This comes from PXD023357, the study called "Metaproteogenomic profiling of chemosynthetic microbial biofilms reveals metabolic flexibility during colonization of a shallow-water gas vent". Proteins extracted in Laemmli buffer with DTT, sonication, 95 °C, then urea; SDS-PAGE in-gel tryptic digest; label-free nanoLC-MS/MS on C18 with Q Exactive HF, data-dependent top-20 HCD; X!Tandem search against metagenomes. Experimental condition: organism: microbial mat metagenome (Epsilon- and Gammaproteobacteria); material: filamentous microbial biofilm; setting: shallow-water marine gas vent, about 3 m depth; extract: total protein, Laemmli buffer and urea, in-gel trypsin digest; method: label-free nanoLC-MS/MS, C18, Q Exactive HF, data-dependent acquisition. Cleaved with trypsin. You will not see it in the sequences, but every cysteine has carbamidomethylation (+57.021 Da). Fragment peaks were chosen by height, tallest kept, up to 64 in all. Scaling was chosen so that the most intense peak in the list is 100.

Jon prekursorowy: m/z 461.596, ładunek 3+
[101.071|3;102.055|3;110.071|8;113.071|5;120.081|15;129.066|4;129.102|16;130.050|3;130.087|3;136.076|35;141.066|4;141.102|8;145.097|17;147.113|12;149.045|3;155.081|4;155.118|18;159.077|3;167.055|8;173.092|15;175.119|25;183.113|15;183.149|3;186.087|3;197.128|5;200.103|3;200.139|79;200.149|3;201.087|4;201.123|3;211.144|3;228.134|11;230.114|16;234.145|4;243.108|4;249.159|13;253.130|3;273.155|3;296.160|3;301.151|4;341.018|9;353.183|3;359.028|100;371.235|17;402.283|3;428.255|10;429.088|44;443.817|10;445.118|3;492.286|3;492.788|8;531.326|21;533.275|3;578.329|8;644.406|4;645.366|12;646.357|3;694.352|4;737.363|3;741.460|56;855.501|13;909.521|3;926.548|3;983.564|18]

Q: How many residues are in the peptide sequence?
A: A total of 13 residues.

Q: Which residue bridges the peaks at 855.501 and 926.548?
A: Spacing 71.047 -> alanine (A), residue mass 71.037.

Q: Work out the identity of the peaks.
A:
102.055: immonium E
175.119: y1
200.103: internal-AGA
200.139: a2
228.134: b2
230.114: internal-TAG
243.108: internal-GAN
301.151: internal-TAGA
371.235: y6++
402.283: y3
428.255: y7++
492.286: y9++
531.326: y4
578.329: y11++
644.406: y5
741.460: y6
855.501: y7
909.521: y8-NH3
926.548: y8
983.564: y9

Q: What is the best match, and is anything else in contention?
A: NITAGANPIEVKR (0.99)

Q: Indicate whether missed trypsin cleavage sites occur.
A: 1 in total, after K12.

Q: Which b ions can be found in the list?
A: b2.

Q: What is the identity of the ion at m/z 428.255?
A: The identity of the m/z 428.255 peak is y7++: the last 7 residues (NPIEVKR), charge 2+.

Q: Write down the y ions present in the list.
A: y1, y3, y4, y5, y6, y7, y8, y9 and y11.